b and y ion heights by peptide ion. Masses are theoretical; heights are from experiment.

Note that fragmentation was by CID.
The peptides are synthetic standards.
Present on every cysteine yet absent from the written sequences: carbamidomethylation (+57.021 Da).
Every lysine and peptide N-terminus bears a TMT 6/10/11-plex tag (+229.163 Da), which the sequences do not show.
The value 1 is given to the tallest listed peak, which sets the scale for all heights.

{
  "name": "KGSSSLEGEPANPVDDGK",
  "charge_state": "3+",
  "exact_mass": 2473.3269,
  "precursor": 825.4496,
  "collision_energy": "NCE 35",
  "Mz": [1615.869, 1501.826, 1333.736, 1327.669, 1204.694, 1147.672, 1141.605, 1044.552, 1021.526, 1018.630, 973.515, 964.012, 906.499, 859.472, 856.965, 808.438, 762.419, 751.417, 715.898, 667.372, 664.338, 663.351, 602.851, 587.428, 574.340, 571.306, 548.324, 509.818, 487.261, 453.276, 433.297, 430.240, 409.760, 376.276],
  "height": [0.030, 0.030, 0.280, 0.040, 0.030, 0.070, 0.260, 0.030, 0.270, 0.030, 0.110, 0.180, 0.090, 0.620, 0.040, 0.810, 0.070, 0.290, 0.120, 1.000, 0.120, 0.190, 0.080, 0.010, 0.250, 0.240, 0.150, 0.050, 0.040, 0.030, 0.230, 0.050, 0.010, 0.020],
  "label": ["b12", "b11", "b9", "y11", "b8", "b7", "y9", "y8", "b16^2", "b6", "y7", "b15^2", "b14^2", "y6", "b13^2", "b12^2", "y5", "b11^2", "b10^2", "b9^2", "y11^2", "y4", "b8^2", "b1", "b7^2", "y9^2", "y3", "b6^2", "y7^2", "b5^2", "y2", "y6^2", "b4^2", "y1"]
}

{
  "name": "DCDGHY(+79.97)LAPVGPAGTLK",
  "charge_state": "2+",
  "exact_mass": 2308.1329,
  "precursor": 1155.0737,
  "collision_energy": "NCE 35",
  "Mz": [1964.950, 1933.872, 1804.920, 1719.740, 1689.893, 1662.719, 1632.871, 1591.681, 1495.812, 1494.629, 1437.607, 1338.539, 1252.783, 1241.486, 1170.449, 1139.699, 1068.661, 1057.365, 982.979, 971.609, 967.439, 910.897, 902.963, 872.540, 860.374, 845.450, 831.863, 816.939, 815.519, 814.335, 796.344, 748.410, 747.818, 719.307, 718.466, 677.276, 669.773, 647.429, 626.895, 621.247, 620.255, 590.407, 570.353, 534.834, 505.228, 489.360, 486.308, 376.276, 345.197],
  "height": [0.040, 0.070, 0.030, 0.020, 0.430, 0.040, 0.050, 0.130, 0.100, 0.070, 0.200, 0.020, 0.120, 0.480, 0.110, 0.280, 1.000, 0.320, 0.140, 0.080, 0.110, 0.060, 0.060, 0.450, 0.110, 0.080, 0.050, 0.080, 0.190, 0.120, 0.060, 0.020, 0.030, 0.020, 0.040, 0.030, 0.030, 0.100, 0.020, 0.110, 0.560, 0.040, 0.020, 0.010, 0.060, 0.070, 0.010, 0.210, 0.060],
  "label": ["y16", "b16", "y15", "b14", "y14", "b13", "y13", "b12", "y12", "b11", "b10", "b9", "y11", "b8", "b7", "y10", "y9", "b6", "y16^2", "y8", "b16^2", "b15^2", "y15^2", "y7", "b14^2", "y14^2", "b13^2", "y13^2", "y6", "b5", "b12^2", "y12^2", "b11^2", "b10^2", "y5", "b4", "b9^2", "y4", "y11^2", "b8^2", "b3", "y3", "y10^2", "y9^2", "b2", "y2", "y8^2", "y1", "b1"]
}

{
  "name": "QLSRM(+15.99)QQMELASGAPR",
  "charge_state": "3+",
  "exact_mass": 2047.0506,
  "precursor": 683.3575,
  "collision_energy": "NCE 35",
  "Mz": [1334.619, 1187.584, 1117.599, 1059.525, 937.477, 931.467, 888.950, 861.481, 853.432, 845.922, 824.921, 800.426, 789.380, 781.405, 745.864, 714.446, 689.344, 671.383, 667.813, 624.823, 594.296, 559.303, 558.345, 530.266, 495.274, 487.262, 471.313, 431.244, 400.230, 358.229, 343.209, 336.195, 272.172],
  "height": [0.021, 0.064, 0.021, 0.064, 0.298, 0.298, 0.979, 0.021, 0.447, 0.468, 0.192, 0.489, 0.128, 0.340, 0.362, 0.213, 0.192, 1.000, 0.298, 0.213, 0.319, 0.340, 0.575, 0.064, 0.106, 0.532, 0.170, 0.085, 0.234, 0.340, 0.170, 0.021, 0.106],
  "label": ["y12", "y11", "b7", "y10", "b15^2", "y9", "b14^2", "b5", "b13^2", "y15^2", "b12^2", "y8", "y14^2", "b11^2", "y13^2", "b4", "b9^2", "y7", "y12^2", "b8^2", "y11^2", "b7^2", "b3", "y10^2", "b6^2", "y5", "b2", "b5^2", "y4", "b1", "y3", "y7^2", "y2"]
}

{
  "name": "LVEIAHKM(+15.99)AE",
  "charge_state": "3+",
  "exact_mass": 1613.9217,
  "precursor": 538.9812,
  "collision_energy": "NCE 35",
  "Mz": [931.487, 892.545, 860.450, 755.486, 734.442, 723.391, 698.923, 684.449, 636.845, 625.405, 587.310, 571.365, 522.789, 466.247, 446.776, 442.323, 430.729, 366.133, 343.254, 219.098],
  "height": [0.020, 0.020, 0.092, 0.643, 0.031, 0.245, 0.051, 0.337, 0.061, 0.408, 0.020, 0.469, 0.276, 1.000, 0.224, 0.061, 0.388, 0.061, 0.051, 0.031],
  "label": ["y6", "b6", "y5", "b5", "b9^2", "y4", "b8^2", "b4", "y9^2", "b7^2", "y8^2", "b3", "y7^2", "y6^2", "b6^2", "b2", "y5^2", "y3", "b1", "y2"]
}

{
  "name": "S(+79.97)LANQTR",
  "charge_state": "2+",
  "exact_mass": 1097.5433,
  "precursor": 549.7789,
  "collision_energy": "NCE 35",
  "Mz": [924.439, 823.391, 702.389, 695.333, 589.305, 581.290, 518.268, 510.253, 404.225, 397.169, 276.167, 175.119],
  "height": [0.020, 0.020, 0.100, 0.030, 0.050, 0.050, 0.120, 1.000, 0.030, 0.050, 0.020, 0.040],
  "label": ["b6", "b5", "y6", "b4", "y5", "b3", "y4", "b2", "y3", "b1", "y2", "y1"]
}

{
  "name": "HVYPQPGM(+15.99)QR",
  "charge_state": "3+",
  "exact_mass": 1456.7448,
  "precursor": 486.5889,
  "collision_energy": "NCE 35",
  "Mz": [854.472, 829.398, 732.346, 642.324, 629.361, 604.287, 507.234, 496.735, 476.266, 466.298, 450.213, 427.740, 415.203, 367.229, 363.710, 315.184, 303.178, 175.119],
  "height": [0.056, 0.069, 0.028, 0.042, 1.000, 0.722, 0.028, 0.028, 0.056, 0.389, 0.014, 0.931, 0.847, 0.028, 0.069, 0.139, 0.278, 0.042],
  "label": ["b5", "y7", "y6", "b9^2", "b3", "y5", "y4", "y8^2", "b6^2", "b2", "y3", "b5^2", "y7^2", "b1", "b4^2", "b3^2", "y2", "y1"]
}

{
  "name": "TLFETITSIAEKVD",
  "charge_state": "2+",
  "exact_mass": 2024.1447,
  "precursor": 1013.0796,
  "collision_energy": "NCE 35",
  "Mz": [1793.046, 1694.941, 1581.857, 1435.788, 1434.789, 1306.746, 1305.746, 1235.708, 1204.699, 1122.624, 1091.615, 1035.592, 990.567, 946.561, 934.545, 903.535, 897.027, 847.974, 821.461, 791.432, 790.451, 720.413, 719.414, 717.898, 653.377, 602.853, 591.370, 590.371, 546.311, 495.787, 444.302, 331.218],
  "height": [0.016, 0.049, 0.131, 0.246, 0.197, 0.279, 0.312, 0.131, 0.213, 0.098, 0.508, 0.213, 0.738, 1.000, 0.787, 0.344, 1.000, 0.312, 0.426, 0.229, 0.541, 0.443, 0.279, 0.180, 0.312, 0.131, 0.115, 0.213, 0.016, 0.016, 0.197, 0.049],
  "label": ["b12", "y13", "y12", "b11", "y11", "b10", "y10", "b9", "y9", "b8", "y8", "b7", "y7", "b13^2", "b6", "y6", "b12^2", "y13^2", "b5", "y12^2", "y5", "b4", "y4", "y11^2", "y10^2", "y9^2", "b3", "y3", "y8^2", "y7^2", "b2", "b1"]
}

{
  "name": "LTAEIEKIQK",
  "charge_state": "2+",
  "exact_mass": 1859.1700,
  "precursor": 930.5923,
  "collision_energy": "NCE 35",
  "Mz": [1517.930, 1484.909, 1416.883, 1356.850, 1345.846, 1243.766, 1216.803, 1103.719, 974.676, 886.508, 759.469, 757.466, 742.958, 708.945, 678.929, 673.426, 644.382, 622.387, 617.418, 608.905, 552.363, 515.339, 504.334, 444.302, 376.276, 343.254],
  "height": [0.250, 0.360, 0.150, 0.290, 0.120, 0.300, 0.220, 0.270, 0.420, 1.000, 0.310, 0.290, 0.610, 0.150, 0.040, 0.050, 0.470, 0.050, 0.250, 0.070, 0.070, 0.170, 0.210, 0.160, 0.740, 0.100],
  "label": ["y9", "b9", "y8", "b8", "y7", "b7", "y6", "y5", "y4", "b6", "y9^2", "b5", "b9^2", "y8^2", "b8^2", "y7^2", "b4", "b7^2", "y3", "y6^2", "y5^2", "b3", "y2", "b2", "y1", "b1"]
}

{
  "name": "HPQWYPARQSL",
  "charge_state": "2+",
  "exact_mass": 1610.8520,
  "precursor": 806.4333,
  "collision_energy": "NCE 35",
  "Mz": [1245.637, 1148.585, 1109.573, 1020.526, 941.483, 834.447, 778.420, 740.886, 697.370, 671.383, 633.341, 623.322, 592.340, 574.331, 471.245, 367.229],
  "height": [1.000, 0.020, 0.020, 0.060, 0.180, 0.080, 0.110, 0.140, 0.050, 0.170, 0.130, 0.030, 0.040, 0.010, 0.010, 0.330],
  "label": ["y10", "y9", "b7", "y8", "b5", "y7", "b4", "b10^2", "b9^2", "y6", "b8^2", "y10^2", "b3", "y5", "b5^2", "b1"]
}

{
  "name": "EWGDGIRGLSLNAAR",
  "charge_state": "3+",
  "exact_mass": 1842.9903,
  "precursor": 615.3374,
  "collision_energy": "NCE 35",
  "Mz": [887.446, 835.447, 801.458, 799.928, 774.362, 764.409, 744.436, 743.400, 717.341, 707.388, 650.360, 631.352, 602.314, 564.336, 550.788, 545.292, 544.320, 522.277, 431.236, 359.213, 175.119],
  "height": [0.020, 0.160, 0.140, 0.140, 0.060, 0.160, 0.040, 0.120, 0.640, 0.040, 0.040, 0.060, 0.020, 1.000, 0.010, 0.030, 0.030, 0.050, 0.020, 0.050, 0.010],
  "label": ["b6", "b14^2", "y8", "b13^2", "b5", "b12^2", "y7", "y14^2", "b4", "b11^2", "y13^2", "y6", "b3", "y11^2", "b8^2", "b2", "y5", "b7^2", "y4", "b1", "y1"]
}

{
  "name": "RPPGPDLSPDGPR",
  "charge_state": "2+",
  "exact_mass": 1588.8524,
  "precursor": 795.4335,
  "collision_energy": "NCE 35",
  "Mz": [1415.748, 1318.695, 1261.674, 1204.596, 1107.543, 1049.594, 1010.490, 962.562, 849.478, 741.389, 708.378, 637.398, 631.341, 628.305, 602.801, 541.273, 425.243, 386.271, 329.193],
  "height": [0.010, 0.010, 1.000, 0.320, 0.010, 0.030, 0.060, 0.020, 0.620, 0.560, 0.020, 0.010, 0.150, 0.020, 0.050, 0.020, 0.020, 0.190, 0.720],
  "label": ["b12", "b11", "b10", "y12", "y11", "b8", "y10", "b7", "b6", "y7", "b12^2", "b4", "b10^2", "y6", "y12^2", "y5", "b6^2", "b1", "y3"]
}

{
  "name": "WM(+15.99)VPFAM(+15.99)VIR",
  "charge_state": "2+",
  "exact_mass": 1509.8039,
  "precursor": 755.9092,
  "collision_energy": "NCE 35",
  "Mz": [849.465, 662.353, 563.285, 376.710],
  "height": [1.000, 1.000, 0.500, 0.500],
  "label": ["y7", "b3", "b2", "y6^2"]
}